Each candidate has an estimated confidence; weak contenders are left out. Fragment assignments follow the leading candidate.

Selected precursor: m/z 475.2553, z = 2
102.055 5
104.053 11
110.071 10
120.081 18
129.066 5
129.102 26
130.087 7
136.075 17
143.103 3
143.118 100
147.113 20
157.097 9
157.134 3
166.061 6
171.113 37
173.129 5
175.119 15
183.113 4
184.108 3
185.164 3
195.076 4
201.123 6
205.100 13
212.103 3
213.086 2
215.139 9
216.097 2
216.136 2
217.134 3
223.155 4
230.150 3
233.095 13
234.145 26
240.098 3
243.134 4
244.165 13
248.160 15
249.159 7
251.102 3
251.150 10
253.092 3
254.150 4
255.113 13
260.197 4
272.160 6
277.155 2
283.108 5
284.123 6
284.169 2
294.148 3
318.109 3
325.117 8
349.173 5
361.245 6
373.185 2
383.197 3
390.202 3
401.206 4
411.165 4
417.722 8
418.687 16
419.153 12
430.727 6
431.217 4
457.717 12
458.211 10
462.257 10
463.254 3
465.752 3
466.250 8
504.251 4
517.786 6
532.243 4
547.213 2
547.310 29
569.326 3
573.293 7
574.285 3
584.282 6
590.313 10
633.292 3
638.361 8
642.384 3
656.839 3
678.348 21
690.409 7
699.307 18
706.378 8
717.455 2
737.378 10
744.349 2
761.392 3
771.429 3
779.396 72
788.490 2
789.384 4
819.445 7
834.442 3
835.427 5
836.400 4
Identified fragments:
147.113  y1 +K
248.160  y2 +T
361.245  y3 +I
547.310  y5 +AD
678.348  y6 +M
779.396  y7 +T
390.202  y7 2+
171.113  b2 +AV
272.160  b3 +T
129.102  y1-H2O
130.087  y1-NH3
230.150  y2-H2O
761.392  y7-H2O
430.727  y8-H2O 2+
254.150  b3-H2O
143.118  a2
244.165  a3
466.250  precursor-H2O 2+
173.129  internal VT-CO
183.113  internal VT-H2O
201.123  internal VT
205.100  internal TM-CO
215.139  internal IT
233.095  internal TM
318.109  internal MAD
104.053  Imm-M
Match: AVTMADITK (high)
Modifications: none; Molecular formula: C40H72N10O14S; Calculated mass: 948.4950 Da; Error: +1.1 ppm; Intensity explained: 50%
Probable second peptide in the scan: NPFQLDSK (2+, m/z 474.74): b2 212.103, y2 234.145, y3 349.173, y4 462.257, y5 590.313, y6 737.378

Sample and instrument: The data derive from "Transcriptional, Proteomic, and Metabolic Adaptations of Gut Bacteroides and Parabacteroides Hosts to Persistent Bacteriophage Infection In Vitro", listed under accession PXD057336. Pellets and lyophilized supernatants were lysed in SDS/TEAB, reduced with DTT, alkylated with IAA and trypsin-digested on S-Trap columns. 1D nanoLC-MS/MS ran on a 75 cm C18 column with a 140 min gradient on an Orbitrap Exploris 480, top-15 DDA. Protein cleavage by trypsin. Spectra were recorded on Orbitrap Exploris 480 using HCD fragmentation.